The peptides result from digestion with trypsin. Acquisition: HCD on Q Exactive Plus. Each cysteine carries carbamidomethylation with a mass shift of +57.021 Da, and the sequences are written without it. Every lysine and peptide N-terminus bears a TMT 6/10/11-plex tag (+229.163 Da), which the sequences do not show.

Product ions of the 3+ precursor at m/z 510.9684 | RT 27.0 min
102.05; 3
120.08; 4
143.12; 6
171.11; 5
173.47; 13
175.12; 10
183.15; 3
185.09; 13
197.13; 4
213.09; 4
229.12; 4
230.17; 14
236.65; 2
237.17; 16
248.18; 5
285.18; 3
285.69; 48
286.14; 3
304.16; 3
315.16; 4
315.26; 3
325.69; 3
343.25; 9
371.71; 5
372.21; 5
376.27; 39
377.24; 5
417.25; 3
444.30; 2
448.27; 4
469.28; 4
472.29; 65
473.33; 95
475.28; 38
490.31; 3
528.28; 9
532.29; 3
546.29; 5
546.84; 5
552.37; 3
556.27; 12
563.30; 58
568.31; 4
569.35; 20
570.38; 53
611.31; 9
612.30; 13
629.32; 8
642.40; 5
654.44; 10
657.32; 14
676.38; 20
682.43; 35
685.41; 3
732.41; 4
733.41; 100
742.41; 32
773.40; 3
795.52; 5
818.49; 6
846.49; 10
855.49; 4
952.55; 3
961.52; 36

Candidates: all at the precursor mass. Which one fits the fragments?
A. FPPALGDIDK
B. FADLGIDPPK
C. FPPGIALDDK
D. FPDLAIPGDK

Choose B, FADLGIDPPK.

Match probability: 99%
Peak assignments: 376.27 = y1+; 473.33 = y2+; 237.17 = y2++; 570.38 = y3+; 285.69 = y3++; 685.41 = y4+; 377.24 = b1+; 448.27 = b2+; 563.30 = b3+; 676.38 = b4+; 733.41 = b5+; 846.49 = b6+; 961.52 = b7+; 552.37 = y3-H2O+; 818.49 = a6+; 143.12 = internal LG-CO; 171.11 = internal LG; 185.09 = internal DP-CO; 213.09 = internal DP; 229.12 = internal DL; 286.14 = internal DLG; 120.08 = immonium F; 230.17 = whole tag